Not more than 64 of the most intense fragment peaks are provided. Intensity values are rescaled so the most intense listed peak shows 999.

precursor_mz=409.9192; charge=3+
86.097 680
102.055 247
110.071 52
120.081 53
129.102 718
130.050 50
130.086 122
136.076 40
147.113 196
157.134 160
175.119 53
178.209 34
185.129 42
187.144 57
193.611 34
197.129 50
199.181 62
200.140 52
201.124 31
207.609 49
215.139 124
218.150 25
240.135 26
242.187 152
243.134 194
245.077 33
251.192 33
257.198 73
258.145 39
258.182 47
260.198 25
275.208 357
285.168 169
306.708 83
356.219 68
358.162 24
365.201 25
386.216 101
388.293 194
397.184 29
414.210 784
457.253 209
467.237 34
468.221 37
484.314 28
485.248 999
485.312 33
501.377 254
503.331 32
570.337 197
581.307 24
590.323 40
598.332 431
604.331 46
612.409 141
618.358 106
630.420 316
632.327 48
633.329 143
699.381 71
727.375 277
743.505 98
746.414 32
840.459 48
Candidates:
  [Acetyl]-WKQIEIIKK (possible, 60%)
  [Acetyl]-WKIQEIIKK (unlikely, 15%)
  something unlisted (unlikely, 25%)
The peaks leave doubt about the order of one residue pair.
Matched peaks (best match):
imm L/I	86.097
imm E	102.055
y1-H2O	129.102
y1-NH3	130.086
y1	147.113
internal-IE-CO	215.139
internal-IK	242.187
internal-IE	243.134
y4²⁺	251.192
y2-H2O	257.198
y2-NH3	258.182
y2	275.208
y5-H2O²⁺	306.708
internal-IEI	356.219
y3	388.293
a3	457.253
b3-H2O	467.237
b3-NH3	468.221
internal-EIIK	484.314
b3	485.248
y4	501.377
a4	570.337
b4-NH3	581.307
b4	598.332
y5-H2O	612.409
y5	630.420
a5	699.381
b5	727.375
y6	743.505
b6	840.459

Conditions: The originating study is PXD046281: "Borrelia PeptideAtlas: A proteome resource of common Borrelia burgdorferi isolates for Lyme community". The sample was prepared from Borreliella burgdorferi. Recorded for this sample: run type: fraction series; strain: B31-5A4; extract: total proteome, high pH reversed-phase fractionation; fraction: fraction 7.